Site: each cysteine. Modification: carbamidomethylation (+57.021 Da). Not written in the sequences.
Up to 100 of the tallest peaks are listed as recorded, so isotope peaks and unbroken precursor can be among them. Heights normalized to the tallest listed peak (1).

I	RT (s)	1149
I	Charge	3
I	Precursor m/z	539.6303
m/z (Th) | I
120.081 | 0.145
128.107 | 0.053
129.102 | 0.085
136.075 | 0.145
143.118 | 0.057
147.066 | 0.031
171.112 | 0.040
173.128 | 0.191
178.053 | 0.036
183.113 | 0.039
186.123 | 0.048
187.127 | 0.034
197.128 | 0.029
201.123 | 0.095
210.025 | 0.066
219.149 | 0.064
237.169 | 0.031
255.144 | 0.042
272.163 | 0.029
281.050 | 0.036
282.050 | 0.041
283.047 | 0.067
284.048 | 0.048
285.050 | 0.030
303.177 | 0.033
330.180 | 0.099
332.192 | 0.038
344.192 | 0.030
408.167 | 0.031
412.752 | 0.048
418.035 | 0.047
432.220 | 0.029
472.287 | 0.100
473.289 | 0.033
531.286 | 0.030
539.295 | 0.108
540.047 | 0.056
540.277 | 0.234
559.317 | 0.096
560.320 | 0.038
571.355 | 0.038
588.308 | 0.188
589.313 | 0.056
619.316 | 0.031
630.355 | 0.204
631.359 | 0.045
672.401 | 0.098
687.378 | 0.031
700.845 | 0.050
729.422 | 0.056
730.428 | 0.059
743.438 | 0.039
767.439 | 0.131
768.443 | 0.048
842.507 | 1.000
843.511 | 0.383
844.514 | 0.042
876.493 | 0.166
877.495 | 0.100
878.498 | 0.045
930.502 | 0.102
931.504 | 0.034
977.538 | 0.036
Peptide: IIRPSAEYVGVEQR (prob. 0.90)
Modifications: none | Elemental formula: C71H117N21O22 | Theoretical neutral mass: 1615.8682 Da | Precursor mass error: +0.5 ppm | Bonds covered: 6 of 13 | Residues whose order the peaks leave open: I1-E7, Q13-R14
Peak assignments: 136.075 is imm(Y), 303.177 is y2, 344.192 is y6^2, 432.220 is y3, 531.286 is y4, 588.308 is y5, 589.313 is y5 13C, 687.378 is y6, 767.439 is b7, 768.443 is b7 13C, 930.502 is b8, 931.504 is b8 13C

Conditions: The protease used was trypsin. Run on Orbitrap Astral.